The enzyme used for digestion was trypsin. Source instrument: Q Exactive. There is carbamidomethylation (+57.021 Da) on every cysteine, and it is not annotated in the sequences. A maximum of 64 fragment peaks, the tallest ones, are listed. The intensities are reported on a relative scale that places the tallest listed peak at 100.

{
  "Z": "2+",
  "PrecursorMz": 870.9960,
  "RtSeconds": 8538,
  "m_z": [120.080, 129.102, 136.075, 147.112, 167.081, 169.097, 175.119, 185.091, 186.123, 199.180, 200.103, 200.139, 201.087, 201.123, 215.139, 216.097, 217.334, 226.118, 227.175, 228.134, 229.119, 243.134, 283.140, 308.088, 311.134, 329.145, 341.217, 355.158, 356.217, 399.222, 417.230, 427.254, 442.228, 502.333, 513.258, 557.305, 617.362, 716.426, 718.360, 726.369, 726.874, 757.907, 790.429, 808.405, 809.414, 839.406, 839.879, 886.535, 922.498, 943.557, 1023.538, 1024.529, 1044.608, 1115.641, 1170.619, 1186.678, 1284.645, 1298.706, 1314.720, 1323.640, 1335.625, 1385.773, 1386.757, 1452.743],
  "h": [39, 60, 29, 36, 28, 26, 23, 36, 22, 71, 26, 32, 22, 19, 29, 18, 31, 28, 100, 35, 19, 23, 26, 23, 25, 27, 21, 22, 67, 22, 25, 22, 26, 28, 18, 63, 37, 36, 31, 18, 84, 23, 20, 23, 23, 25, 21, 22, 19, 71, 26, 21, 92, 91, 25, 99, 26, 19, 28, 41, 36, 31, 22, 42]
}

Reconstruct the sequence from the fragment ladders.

The neutral mass of the precursor (m/z 870.9960, 2+) is 1739.977 Da.

y ladder, read from the C-terminal end, beginning with water plus a proton (19.018):
y1 147.112: +128.094 = K
y ion 502.333: +355.221 = unidentified residues
y ion 617.362: +115.029 = D
y ion 716.426: +99.064 = V
y ion 886.535: +170.109 = perhaps A + V, or G + L/I (order unknown)
y ion 943.557: +57.022 = G
y ion 1044.608: +101.051 = T
y ion 1115.641: +71.033 = A
y ion 1186.678: +71.037 = A
y ion 1385.773: +199.095 = perhaps A + Q (order unknown)
From the last y ion up to MH+: 355.21 = unidentified residues

b ladder as read from the N-terminus, with a proton (1.007) as the base:
b2 227.175: +226.168 = a mass that would fit L/I + L/I
b3 356.217: +129.042 = E
b4 427.254: +71.037 = A

The complement of y 1186.678 lies 128.06 from b 427.254: Q

Together the steps give [gap 226.168]EAQAATG[gap 170.109]VD[gap 355.221]K, with each open stretch written as its mass.

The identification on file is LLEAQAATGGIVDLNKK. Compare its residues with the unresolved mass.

226.168 Da is LL, whose residues add up to 226.168.
170.109 Da is GI, whose residues add up to 170.106.
355.221 Da is LNK, whose residues add up to 355.222.
Peptide mass: 1739.978 Da (calculated).

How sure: almost certain
Fragment annotation:
* 147.11 = y1
* 502.33 = y4
* 617.36 = y5
* 716.43 = y6
* 886.54 = y8
* 943.56 = y9
* 1044.61 = y10
* 1115.64 = y11
* 1186.68 = y12
* 1385.77 = y14
* 757.91 = y15²⁺
* 227.18 = b2
* 356.22 = b3
* 427.25 = b4
* 129.10 = y1-H2O
* 199.18 = a2
* 216.10 = TGG internal
* 228.13 = GGI internal
* 311.13 = EAQ-H2O internal
* 329.15 = EAQ internal
* 442.23 = LEAQ internal